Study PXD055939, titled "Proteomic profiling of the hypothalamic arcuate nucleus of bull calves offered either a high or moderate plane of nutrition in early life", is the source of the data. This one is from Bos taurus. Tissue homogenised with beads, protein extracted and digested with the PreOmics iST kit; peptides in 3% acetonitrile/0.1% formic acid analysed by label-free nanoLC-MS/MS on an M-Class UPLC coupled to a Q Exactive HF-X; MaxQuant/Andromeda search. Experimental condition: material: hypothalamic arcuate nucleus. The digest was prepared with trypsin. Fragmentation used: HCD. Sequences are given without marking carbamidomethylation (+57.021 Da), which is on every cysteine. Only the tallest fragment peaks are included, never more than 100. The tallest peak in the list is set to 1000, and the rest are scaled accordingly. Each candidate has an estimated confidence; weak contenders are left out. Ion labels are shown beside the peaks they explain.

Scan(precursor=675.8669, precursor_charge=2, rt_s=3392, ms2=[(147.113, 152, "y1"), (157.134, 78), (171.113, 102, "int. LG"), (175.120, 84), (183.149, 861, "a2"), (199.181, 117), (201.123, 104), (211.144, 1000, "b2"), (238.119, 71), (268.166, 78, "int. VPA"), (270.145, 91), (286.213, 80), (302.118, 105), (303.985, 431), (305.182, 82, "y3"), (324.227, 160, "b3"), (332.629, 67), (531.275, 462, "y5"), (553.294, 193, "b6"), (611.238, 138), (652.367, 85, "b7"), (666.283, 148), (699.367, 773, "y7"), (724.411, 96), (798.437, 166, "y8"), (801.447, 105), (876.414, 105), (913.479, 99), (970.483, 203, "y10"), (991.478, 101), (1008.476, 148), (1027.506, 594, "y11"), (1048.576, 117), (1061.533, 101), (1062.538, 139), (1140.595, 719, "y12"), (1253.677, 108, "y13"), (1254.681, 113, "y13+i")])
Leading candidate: PLLGGDVPAPEGTK (99%)
Molecular formula: C60H99N15O20; Precursor mass error: +0.1 ppm; Share of listed intensity explained: 70%; Bond coverage: 9 of 13; Protein match: C-Maf inducing protein (CMIP, F1N6D6); Protein positions: 38-51; Observed mass: 1349.719 Da